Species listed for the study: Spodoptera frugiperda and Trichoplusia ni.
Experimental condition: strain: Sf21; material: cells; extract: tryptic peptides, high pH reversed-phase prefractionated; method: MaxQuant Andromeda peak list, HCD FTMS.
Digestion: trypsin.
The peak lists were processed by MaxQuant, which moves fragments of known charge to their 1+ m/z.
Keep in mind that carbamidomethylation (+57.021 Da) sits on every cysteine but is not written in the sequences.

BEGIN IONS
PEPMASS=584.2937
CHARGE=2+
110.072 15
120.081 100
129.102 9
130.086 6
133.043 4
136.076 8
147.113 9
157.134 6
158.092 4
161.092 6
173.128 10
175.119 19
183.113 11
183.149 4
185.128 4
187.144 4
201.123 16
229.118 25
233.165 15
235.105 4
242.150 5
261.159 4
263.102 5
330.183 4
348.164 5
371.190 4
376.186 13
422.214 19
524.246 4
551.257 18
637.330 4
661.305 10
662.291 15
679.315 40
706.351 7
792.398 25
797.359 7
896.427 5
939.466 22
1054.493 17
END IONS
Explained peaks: y1 = 175.119, y3 = 422.214, y4 = 551.257, y5 = 679.315, y6 = 792.398, y7 = 939.466, y8 = 1054.493, b2 = 229.118, b3 = 376.186, y1-17 = 158.092, y2-17 = 348.164, y5-18 = 661.305, y5-17 = 662.291, a2 = 201.123, int FL-28 = 233.165, int DF-28 = 235.105, int LQ = 242.150, int FL = 261.159, int DF = 263.102, int LQE = 371.190, Imm-F = 120.081
Possible sequences:
  LDFLQEGW(+3.99)R 90%
Formula: C53H78N14O16
Intensity explained: 75%
Bond coverage: 7 of 8
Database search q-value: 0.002
Neutral mass: 1166.573 Da
Order taken from the database: G7-W8